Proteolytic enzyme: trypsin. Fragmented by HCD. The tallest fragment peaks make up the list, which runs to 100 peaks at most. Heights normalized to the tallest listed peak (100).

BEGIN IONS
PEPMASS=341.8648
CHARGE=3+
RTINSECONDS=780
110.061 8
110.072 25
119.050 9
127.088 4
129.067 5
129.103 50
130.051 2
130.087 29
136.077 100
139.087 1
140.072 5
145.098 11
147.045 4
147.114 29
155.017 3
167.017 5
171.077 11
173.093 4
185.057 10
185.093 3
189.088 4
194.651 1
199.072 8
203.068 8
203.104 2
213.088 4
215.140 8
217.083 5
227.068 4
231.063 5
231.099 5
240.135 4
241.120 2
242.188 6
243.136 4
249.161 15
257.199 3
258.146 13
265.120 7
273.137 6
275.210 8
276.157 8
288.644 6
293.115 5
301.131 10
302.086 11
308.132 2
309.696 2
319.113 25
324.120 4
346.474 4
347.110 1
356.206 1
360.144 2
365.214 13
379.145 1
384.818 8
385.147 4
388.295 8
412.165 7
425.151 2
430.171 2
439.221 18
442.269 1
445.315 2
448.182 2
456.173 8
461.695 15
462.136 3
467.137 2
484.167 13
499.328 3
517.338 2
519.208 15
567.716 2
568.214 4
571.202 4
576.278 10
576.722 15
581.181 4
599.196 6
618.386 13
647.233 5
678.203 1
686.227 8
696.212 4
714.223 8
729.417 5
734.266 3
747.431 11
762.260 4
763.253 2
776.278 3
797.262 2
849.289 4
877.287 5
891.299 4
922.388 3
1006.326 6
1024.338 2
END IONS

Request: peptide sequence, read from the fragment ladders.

Precursor at m/z 341.8648 and 3+, hence neutral mass 1022.573 Da.

y ladder as read from the C-terminus, with water plus a proton (19.018) as the base:
y1 147.114: +128.096 = K
y2 275.210: +128.096 = K
y3 388.295: +113.085 = L/I
y4 517.338: +129.043 = E
y5 618.386: +101.048 = T
y6 747.431: +129.045 = E
End of the y ladder to MH+: 276.15 = tentatively L/I + Y, order unknown

The steps fix [gap 276.15]ETELKK, where a mass stands for residues that they leave open. Read L as L or I.

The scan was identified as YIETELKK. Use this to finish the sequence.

276.15 = YI (calculated 276.147)
Whole peptide: calculated 1022.565 Da, measured 1022.573.

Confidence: 99%
Interpreted peaks: Y immonium 136.077 | y1-H2O 129.103 | y1 147.114 | y1-NH3 130.087 | a2 249.161 | y6-H2O(2+) 365.214 | y5 618.386 | y6 747.431 | y3 388.295 | y2 275.210 | y6-H2O 729.417 | y2-H2O 257.199 | y4-H2O 499.328 | ETE internal 360.144 | y4 517.338 | y5(2+) 309.696 | y3(2+) 194.651